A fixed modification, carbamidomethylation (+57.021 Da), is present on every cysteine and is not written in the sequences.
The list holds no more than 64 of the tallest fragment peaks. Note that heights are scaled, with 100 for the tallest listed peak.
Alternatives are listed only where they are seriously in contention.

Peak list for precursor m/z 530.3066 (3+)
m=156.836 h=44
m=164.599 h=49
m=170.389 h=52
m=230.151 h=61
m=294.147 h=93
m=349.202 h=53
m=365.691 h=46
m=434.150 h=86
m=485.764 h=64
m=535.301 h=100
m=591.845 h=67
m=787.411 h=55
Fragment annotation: 294.147 [y2 +M[Oxidation]K]; 349.202 [b6^2]; 485.764 [b9^2 +TTA]; 535.301 [b10^2 +V]; 591.845 [b11^2 +I]; 230.151 [y2-64]
Sequence: ISRKPDTTAVIIM[Oxidation]K
Est. probability: 0.90
Theoretical neutral mass: 1587.9018 Da | Share of listed intensity explained: 57% | Bond coverage: 5 of 13 | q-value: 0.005 | Neutral mass: 1587.898 Da | Residues whose order the peaks leave open: I1-D6, T7-A9, M13-K14

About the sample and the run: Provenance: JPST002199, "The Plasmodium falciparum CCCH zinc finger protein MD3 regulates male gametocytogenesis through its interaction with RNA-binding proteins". Sample conditions: organism: Plasmodium falciparum. Digestion protease: trypsin. Peptide fragmentation: HCD.